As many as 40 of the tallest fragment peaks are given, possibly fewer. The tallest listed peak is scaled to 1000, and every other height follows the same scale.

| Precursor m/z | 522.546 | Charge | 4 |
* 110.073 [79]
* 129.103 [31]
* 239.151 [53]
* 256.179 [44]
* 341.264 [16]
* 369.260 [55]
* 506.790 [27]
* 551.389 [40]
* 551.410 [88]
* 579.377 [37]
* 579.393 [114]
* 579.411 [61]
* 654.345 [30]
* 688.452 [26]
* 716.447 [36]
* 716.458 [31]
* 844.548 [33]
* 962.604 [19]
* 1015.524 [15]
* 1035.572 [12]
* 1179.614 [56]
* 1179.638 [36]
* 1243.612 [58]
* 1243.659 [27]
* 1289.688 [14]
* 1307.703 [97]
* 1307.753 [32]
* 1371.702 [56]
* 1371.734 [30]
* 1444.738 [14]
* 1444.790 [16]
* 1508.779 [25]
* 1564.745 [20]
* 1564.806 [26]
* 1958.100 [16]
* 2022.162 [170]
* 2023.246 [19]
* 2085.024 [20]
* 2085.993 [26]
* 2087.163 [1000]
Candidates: {"VRIPLHKFTSIRRTM[Oxidation]SE": "highly likely"}
Mods: oxidation on M15
Theoretical neutral mass: 2086.1470 Da
Intensity explained: 67%
Cleavages seen: 5 of 16
Species: Homo sapiens
Measured neutral mass: 2086.155 Da
Order not fixed by the main ion series: V1-R2, P4-L5, F8-E17
Labelled peaks:
* 110.073 [79] "H immonium"
* 129.103 [31] "?"
* 239.151 [53] "b2-NH3"
* 256.179 [44] "b2"
* 341.264 [16] "a3"
* 369.260 [55] "b3"
* 506.790 [27] "?"
* 551.389 [40] "?"
* 551.410 [88] "?"
* 579.377 [37] "?"
* 579.393 [114] "b5"
* 579.411 [61] "?"
* 654.345 [30] "?"
* 688.452 [26] "?"
* 716.447 [36] "b12-NH3^2+"
* 716.458 [31] "b6"
* 844.548 [33] "b7"
* 962.604 [19] "?"
* 1015.524 [15] "?"
* 1035.572 [12] "?"
* 1179.614 [56] "y10-CH4SO"
* 1179.638 [36] "?"
* 1243.612 [58] "y10"
* 1243.659 [27] "?"
* 1289.688 [14] "?"
* 1307.703 [97] "y11-CH4SO"
* 1307.753 [32] "?"
* 1371.702 [56] "y11"
* 1371.734 [30] "?"
* 1444.738 [14] "?"
* 1444.790 [16] "?"
* 1508.779 [25] "y12"
* 1564.745 [20] "?"
* 1564.806 [26] "?"
* 1958.100 [16] "?"
* 2022.162 [170] "?"
* 2023.246 [19] "?"
* 2085.024 [20] "?"
* 2085.993 [26] "?"
* 2087.163 [1000] "prec"

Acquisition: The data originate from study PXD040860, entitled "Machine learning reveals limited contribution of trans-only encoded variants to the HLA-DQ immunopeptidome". The biological source of the sample is Homo sapiens. HLA-DQ-bound peptides were purified with an HLA-DQ-specific antibody from 16 HLA-homozygous B lymphoblastoid cell lines covering 14 frequent HLA-DQ molecules. The data were used to train and evaluate a peptide presentation predictor and to test whether trans-only HLA-DQ alpha/beta variants contribute to the HLA-DQ immunopeptidome. Each cell line's eluate was fractionated by reversed-phase HPLC, and each fraction was run separately. Experimental condition: run type: fraction series; strain: IHW09084; material: HLA-homozygous B lymphoblastoid cells; medium: RPMI with 15% fetal bovine serum and sodium pyruvate; extract: HLA-DQ-bound peptides (SPVL3 antibody affinity eluate); fraction: RP-HPLC fraction 20. No protease was added before measurement. Mass spectrometer used: TripleTOF 5600.